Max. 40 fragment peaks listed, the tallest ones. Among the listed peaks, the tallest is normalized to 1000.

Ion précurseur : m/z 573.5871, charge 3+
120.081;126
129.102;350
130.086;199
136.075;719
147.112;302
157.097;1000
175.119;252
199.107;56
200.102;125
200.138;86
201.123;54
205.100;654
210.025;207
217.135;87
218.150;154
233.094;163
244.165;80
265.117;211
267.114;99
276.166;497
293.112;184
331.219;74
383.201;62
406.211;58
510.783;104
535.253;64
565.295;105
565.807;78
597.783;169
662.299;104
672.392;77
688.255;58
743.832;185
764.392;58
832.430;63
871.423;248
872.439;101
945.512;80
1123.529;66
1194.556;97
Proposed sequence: TMYEASMVRDEGMAK - 99%
Modified residues: none
Calculated monoisotopic mass: 1717.7474 Da
Observed mass: 1717.739 Da
Peak annotations:
* 136.075 = Y immonium
* 205.100 = a2
* 129.102 = y1-18
* 147.112 = y1
* 265.117 = internal YE-28
* 130.086 = y1-17
* 743.832 = y13^2
* 293.112 = internal YE
* 597.783 = y11^2
* 233.094 = b2
* 218.150 = y2
* 662.299 = y12^2
* 1194.556 = y11
* 200.138 = y2-18
* 1123.529 = y10
* 535.253 = y5
* 406.211 = y4
* 201.123 = y2-17

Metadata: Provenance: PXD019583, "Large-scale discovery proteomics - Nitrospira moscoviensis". Taxon: Nitrospira moscoviensis. Experimental condition: run type: fraction series; strain: M-1; genome: NZ_CP011801.1; material: cells; medium: NOB mineral salts medium with nitrite; setting: membrane bioreactor, steady state; extract: soluble protein fraction, high pH reversed-phase fractionated; fraction: high pH fraction 3. The enzyme used for digestion was trypsin. The instrument used was Q Exactive.